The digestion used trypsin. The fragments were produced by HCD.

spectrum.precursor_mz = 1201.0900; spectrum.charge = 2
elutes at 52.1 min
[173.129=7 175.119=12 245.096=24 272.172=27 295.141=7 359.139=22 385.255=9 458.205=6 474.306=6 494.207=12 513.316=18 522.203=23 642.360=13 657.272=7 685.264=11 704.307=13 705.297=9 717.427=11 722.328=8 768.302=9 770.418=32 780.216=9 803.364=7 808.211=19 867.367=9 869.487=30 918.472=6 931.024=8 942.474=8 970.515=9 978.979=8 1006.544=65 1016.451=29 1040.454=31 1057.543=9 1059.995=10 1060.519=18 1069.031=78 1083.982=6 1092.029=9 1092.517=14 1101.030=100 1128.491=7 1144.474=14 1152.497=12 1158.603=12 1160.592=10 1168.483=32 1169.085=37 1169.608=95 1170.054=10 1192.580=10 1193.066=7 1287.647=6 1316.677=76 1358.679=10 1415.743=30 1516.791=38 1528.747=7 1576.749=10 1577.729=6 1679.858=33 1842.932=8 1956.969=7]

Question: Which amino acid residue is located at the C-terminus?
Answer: Residue: arginine (R).

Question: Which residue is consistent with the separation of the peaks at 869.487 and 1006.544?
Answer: Gap: 137.057 | Match: histidine (H) | Residue mass: 137.059

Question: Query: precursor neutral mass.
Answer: 2400.165 Da, the result of (m/z minus 1.00728) times 2.

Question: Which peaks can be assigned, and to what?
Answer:
y1: 175.119
y2: 272.172
y3: 385.255
y4: 513.316
y5: 642.360
y6: 770.418
y7: 869.487
y8: 1006.544
y9: 1169.608
y10: 1316.677
y11: 1415.743
y12: 1516.791
y13: 1679.858
y14: 1842.932
y15: 1956.969
y15^2+: 978.979
y17^2+: 1101.030
y17-CH4SO^2+: 1069.031
y17-H2O^2+: 1092.029
y17-NH3^2+: 1092.517
b6-H2O: 704.307
b6-NH3: 705.297
b7-H2O: 867.367
a2: 173.129
p-CH4SO^2+: 1169.085
p-NH3^2+: 1192.580
int. PM(+15.99): 245.096
int. PM(+15.99)N: 359.139
int. PM(+15.99)NY: 522.203
int. PM(+15.99)NYY: 685.264

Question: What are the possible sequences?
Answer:
1. SLPM(+15.99)NYYTVFYHVQEQLPR | near certain

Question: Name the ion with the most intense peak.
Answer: m/z 1101.030: y17^2+, the last 17 residues (PMNYYTVFYHVQEQLPR), charge 2+.